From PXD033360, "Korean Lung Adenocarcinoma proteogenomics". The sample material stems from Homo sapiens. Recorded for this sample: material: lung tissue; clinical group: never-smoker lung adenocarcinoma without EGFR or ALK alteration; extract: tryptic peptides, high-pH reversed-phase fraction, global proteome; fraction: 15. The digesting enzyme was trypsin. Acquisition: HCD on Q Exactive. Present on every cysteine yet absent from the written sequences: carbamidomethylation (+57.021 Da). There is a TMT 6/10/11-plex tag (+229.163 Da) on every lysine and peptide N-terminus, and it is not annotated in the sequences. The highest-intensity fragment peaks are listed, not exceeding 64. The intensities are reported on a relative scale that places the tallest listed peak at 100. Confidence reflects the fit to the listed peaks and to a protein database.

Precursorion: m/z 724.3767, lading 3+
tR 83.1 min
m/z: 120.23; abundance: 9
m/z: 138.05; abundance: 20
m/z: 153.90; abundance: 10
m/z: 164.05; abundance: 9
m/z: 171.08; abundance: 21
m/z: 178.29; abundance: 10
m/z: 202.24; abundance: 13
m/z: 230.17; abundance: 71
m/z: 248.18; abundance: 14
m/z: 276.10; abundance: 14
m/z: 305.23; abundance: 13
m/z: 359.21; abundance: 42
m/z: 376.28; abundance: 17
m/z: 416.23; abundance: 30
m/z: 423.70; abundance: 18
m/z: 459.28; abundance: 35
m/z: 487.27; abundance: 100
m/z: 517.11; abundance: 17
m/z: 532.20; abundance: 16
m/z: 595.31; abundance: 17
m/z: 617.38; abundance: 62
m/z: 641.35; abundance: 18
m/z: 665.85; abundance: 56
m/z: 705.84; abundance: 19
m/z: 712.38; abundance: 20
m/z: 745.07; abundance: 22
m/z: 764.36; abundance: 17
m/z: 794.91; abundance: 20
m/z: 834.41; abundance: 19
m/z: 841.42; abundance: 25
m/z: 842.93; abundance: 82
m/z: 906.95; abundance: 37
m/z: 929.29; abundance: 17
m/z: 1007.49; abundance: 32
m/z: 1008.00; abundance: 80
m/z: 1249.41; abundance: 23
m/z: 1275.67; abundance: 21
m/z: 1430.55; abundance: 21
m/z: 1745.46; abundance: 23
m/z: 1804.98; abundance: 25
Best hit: EGAPGAEGSPGRDGSP[Oxidation]GAK
Conf.: favoured
Precursor neutral mass: 2170.108 Da
Interpreted peaks:
* 171.08 = internal P[Oxidation]G
* 230.17 = tag ion
* 359.21 = b1
* 376.28 = y1
* 416.23 = b2
* 459.28 = a3
* 487.27 = b3
* 617.38 = y4
* 641.35 = b5
* 665.85 = y12^2
* 705.84 = b13^2
* 712.38 = b6
* 834.41 = y16-NH3^2
* 841.42 = b7
* 842.93 = y16^2
* 906.95 = y18^2